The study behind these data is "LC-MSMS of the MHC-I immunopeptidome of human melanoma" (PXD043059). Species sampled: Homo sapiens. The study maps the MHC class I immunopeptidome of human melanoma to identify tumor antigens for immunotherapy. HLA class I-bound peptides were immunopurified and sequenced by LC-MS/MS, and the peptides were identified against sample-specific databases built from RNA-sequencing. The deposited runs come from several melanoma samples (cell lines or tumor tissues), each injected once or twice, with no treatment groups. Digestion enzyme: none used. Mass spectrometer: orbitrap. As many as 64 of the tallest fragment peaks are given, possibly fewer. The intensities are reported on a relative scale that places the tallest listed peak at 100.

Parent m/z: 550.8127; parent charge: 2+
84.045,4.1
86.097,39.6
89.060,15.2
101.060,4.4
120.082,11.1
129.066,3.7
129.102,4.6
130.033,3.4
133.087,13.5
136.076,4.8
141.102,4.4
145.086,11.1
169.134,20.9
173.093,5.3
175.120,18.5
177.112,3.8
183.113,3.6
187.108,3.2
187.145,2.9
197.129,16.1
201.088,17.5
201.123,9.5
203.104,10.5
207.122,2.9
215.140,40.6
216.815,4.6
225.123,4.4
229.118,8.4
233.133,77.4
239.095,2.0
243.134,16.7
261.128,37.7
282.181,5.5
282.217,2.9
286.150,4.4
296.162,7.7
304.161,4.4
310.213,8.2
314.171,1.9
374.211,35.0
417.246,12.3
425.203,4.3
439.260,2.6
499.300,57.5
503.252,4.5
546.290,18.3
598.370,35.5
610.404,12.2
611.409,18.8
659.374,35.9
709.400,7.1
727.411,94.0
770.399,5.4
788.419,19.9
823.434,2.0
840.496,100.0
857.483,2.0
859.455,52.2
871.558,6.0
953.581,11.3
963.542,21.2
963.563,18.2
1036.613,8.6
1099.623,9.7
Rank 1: M(+15.99)LIEVPVQR - 99%
Modifications: oxidation on M1 | Elemental formula: C48H85N13O14S | Monoisotopic mass: 1099.6060 Da | Error: +4.4 ppm | Matched intensity: 60% | Protein match: Serine/threonine-protein kinase SIK2 (SIK2, Q9H0K1) | Position in protein: 271-279 | Protein's organism: Homo sapiens | Precursor neutral mass: 1099.611 Da
Peak labels: 84.045 [Imm-E-H2O] | 86.097 [Imm-L/I] | 175.120 [y(1)] | 197.129 [b(2)-CH4SO] | 201.123 [EV-CO internal] | 215.140 [IE-CO internal] | 225.123 [IE-H2O internal] | 229.118 [EV internal] | 233.133 [a(2)] | 243.134 [IE internal] | 261.128 [b(2)] | 286.150 [y(2)-NH3] | 310.213 [b(3)-CH4SO] | 374.211 [b(3)] | 499.300 [y(4)] | 503.252 [b(4)] | 598.370 [y(5)] | 709.400 [y(6)-H2O] | 727.411 [y(6)] | 840.496 [y(7)] | 953.581 [y(8)]